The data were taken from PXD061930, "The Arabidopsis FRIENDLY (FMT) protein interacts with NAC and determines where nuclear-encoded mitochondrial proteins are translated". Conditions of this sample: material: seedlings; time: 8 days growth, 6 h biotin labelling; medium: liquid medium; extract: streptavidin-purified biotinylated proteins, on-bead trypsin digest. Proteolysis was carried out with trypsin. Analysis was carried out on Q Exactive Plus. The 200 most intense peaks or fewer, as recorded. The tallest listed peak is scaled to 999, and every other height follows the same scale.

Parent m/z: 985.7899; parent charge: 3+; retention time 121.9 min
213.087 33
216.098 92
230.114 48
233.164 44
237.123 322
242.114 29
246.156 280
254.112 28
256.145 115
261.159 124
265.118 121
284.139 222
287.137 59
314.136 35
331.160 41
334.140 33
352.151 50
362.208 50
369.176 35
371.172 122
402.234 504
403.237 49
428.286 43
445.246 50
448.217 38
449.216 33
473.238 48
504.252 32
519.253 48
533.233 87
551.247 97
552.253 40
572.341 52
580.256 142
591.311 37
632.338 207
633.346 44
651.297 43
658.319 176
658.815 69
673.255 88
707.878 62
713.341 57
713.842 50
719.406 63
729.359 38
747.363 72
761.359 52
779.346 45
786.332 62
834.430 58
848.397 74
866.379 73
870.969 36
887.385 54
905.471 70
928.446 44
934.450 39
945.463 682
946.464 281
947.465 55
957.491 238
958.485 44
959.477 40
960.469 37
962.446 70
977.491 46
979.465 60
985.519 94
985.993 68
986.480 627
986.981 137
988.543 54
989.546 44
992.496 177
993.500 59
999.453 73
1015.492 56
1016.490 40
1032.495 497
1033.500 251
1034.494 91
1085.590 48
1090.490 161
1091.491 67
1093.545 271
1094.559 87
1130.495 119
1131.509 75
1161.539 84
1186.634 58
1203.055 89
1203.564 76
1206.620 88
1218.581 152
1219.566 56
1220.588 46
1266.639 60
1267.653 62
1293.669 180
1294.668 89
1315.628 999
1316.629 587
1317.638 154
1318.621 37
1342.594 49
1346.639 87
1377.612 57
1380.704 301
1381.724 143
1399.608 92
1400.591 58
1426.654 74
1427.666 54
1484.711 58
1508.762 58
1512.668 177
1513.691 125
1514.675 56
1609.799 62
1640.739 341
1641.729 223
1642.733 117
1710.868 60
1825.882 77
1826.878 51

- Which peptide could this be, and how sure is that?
  #1 TYSQAPVDHMPDGIQPWSPTDLASDAR, almost certain, 99%

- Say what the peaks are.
  1315.628 y12, 945.463 y9, 1316.629 y12 isotope, 1032.495 y10, 1640.739 b15, 237.123 a2, 946.464 y9 isotope, 246.156 y2, 1033.500 y10 isotope, 1641.729 b15 isotope, 284.139 internal PW, 632.338 y6, 1512.668 b14, 658.319 y12^2+, 1317.638 y12 2nd isotope, 1218.581 y11, 580.256 internal PVDHM, 371.172 internal PWS, 265.118 b2, 1130.495 b10, 1642.733 b15 2nd isotope, 256.145 internal PW-CO, 551.247 b5, 216.098 y4-NH3^2+, 1399.608 b13, 1034.494 y10 2nd isotope, 1203.055 y22^2+, 533.233 b5-H2O, 1825.882 y17, 1203.564 y22^2+ isotope, 1426.654 y13-NH3, 999.453 b9, 747.363 b7, 962.446 b17^2+, 658.815 y12^2+ isotope, 287.137 internal SQA, 713.341 y13-H2O^2+, 947.465 y9 2nd isotope, 1427.666 y13-NH3 isotope, 1826.878 y17 isotope, 713.842 y13-H2O^2+ isotope, 352.151 b3, 473.238 y9^2+, 519.253 y5, 928.446 y9-NH3, 633.346 y6 isotope, 552.253 b5 isotope, 729.359 b7-H2O, 448.217 y4, 314.136 internal PTD, 334.140 b3-H2O, 449.216 internal PVDH, 213.087 internal PD

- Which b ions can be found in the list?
  b2, b3, b5, b7, b9, b10, b13, b14, b15 and b17.

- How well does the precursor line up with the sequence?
  A theoretical m/z of 985.7908 puts the error at -0.9 ppm.